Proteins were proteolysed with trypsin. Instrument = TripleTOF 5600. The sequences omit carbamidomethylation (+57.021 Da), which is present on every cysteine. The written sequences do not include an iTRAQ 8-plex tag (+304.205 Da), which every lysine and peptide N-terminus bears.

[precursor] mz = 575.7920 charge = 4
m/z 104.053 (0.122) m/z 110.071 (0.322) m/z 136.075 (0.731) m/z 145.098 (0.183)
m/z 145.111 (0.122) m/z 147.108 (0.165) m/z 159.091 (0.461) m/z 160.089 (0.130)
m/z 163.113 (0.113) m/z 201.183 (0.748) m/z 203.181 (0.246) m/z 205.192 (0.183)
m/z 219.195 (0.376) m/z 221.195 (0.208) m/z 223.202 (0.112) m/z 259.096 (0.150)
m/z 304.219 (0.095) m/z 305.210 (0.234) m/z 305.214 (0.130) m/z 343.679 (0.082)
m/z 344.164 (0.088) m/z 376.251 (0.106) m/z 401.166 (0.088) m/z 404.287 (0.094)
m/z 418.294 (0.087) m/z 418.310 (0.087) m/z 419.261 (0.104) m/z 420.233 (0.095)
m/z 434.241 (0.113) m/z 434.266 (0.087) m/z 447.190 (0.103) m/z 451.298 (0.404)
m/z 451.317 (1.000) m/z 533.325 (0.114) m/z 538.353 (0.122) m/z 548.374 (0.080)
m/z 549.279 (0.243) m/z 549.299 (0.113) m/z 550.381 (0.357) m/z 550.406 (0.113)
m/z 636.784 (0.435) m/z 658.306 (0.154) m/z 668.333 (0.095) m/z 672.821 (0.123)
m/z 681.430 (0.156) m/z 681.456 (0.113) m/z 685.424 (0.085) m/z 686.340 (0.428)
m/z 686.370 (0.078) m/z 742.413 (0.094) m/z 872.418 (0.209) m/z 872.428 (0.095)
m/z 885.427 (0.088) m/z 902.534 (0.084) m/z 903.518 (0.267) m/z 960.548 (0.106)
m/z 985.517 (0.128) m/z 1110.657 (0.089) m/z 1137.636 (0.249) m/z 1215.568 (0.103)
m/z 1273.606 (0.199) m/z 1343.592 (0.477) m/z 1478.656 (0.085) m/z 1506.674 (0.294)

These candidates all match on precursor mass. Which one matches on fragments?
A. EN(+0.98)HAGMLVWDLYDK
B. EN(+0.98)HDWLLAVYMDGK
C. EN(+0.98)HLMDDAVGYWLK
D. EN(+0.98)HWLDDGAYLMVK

D

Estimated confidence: secure
Fragment ions:
- 451.317: y1 +K
- 550.381: y2 +V
- 681.430: y3 +M
- 434.266: b1 +E
- 549.279: b2 +N(+0.98)
- 686.340: b3 +H
- 343.679: b3(2+)
- 872.418: b4 +W
- 985.517: b5 +L
- 1215.568: b7 +DD
- 636.784: b8(2+) +G
- 1343.592: b9 +A
- 1506.674: b10 +Y
- 668.333: b3-H2O
- 401.166: LDDG internal
- 104.053: imm(M)
- 110.071: imm(H)
- 136.075: imm(Y)
- 159.091: imm(W)
- 305.214: intact tag